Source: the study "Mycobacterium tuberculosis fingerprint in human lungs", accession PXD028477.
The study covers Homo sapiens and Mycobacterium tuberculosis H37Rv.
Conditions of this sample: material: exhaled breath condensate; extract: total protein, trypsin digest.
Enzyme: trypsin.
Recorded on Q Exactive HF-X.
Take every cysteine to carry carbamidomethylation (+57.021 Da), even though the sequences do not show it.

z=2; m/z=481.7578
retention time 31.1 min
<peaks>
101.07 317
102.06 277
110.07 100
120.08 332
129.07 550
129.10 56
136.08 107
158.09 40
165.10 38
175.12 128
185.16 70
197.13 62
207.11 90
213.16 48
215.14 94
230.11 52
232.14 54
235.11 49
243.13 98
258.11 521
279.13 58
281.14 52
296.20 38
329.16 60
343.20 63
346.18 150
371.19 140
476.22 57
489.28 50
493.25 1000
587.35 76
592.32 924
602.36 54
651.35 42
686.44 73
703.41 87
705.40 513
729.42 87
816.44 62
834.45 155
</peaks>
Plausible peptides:
1) GAELVFNGR	0.99
Modifications: none
Theoretical neutral mass: 961.4981 Da
Precursor mass error: +3.0 ppm
Bond coverage: 7 of 8
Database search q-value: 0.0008
Species: Mycobacterium tuberculosis
Stretches of unproven order: G1-A2
Fragment ions:
<peaks>
101.07 317 (a2)
102.06 277 (imm. E)
110.07 100 (unknown)
120.08 332 (imm. F)
129.07 550 (b2)
129.10 56 (unknown)
136.08 107 (unknown)
158.09 40 (y1-NH3)
165.10 38 (unknown)
175.12 128 (y1)
185.16 70 (LV-CO internal)
197.13 62 (unknown)
207.11 90 (unknown)
213.16 48 (LV internal)
215.14 94 (EL-CO internal)
230.11 52 (a3)
232.14 54 (y2)
235.11 49 (unknown)
243.13 98 (EL internal)
258.11 521 (b3)
279.13 58 (unknown)
281.14 52 (unknown)
296.20 38 (unknown)
329.16 60 (y3-NH3)
343.20 63 (a4)
346.18 150 (y3)
371.19 140 (b4)
476.22 57 (y4-NH3)
489.28 50 (unknown)
493.25 1000 (y4)
587.35 76 (unknown)
592.32 924 (y5)
602.36 54 (unknown)
651.35 42 (unknown)
686.44 73 (unknown)
703.41 87 (unknown)
705.40 513 (y6)
729.42 87 (unknown)
816.44 62 (y7-H2O)
834.45 155 (y7)
</peaks>